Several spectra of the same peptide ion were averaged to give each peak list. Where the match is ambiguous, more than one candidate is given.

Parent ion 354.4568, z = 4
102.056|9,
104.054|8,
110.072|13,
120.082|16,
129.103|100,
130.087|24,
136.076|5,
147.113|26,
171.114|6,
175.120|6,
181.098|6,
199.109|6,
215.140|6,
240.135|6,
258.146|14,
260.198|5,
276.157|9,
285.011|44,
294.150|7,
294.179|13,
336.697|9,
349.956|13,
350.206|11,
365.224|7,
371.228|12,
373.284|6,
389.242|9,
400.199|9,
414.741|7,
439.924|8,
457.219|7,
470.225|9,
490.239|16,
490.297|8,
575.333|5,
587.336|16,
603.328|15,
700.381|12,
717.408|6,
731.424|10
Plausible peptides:
1. PGRFELKPTLEK (confidence 99%)
Calculated monoisotopic mass: 1413.7980 Da
Explained intensity: 56%
Protein match: Cell division protein YtfB (ytfB, P39310)
Residues: 2-13
Residues the ladder does not order: G2-E5, P8-T9
Explained peaks: y1-18 (129.103) | y1 (147.113) | y1-17 (130.087) | int(GRFE) (490.239) | F immonium (120.082) | y2-18 (258.146) | p-18(4+) (349.956) | b6 (700.381) | y3-18 (371.228) | p-17(4+) (350.206) | y2 (276.157) | y3 (389.242) | E immonium (102.056) | y11(3+) (439.924) | b7(2+) (414.741) | b5(2+) (294.150)

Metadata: Organism: Escherichia coli. Tandem mass spectra were obtained by HCD.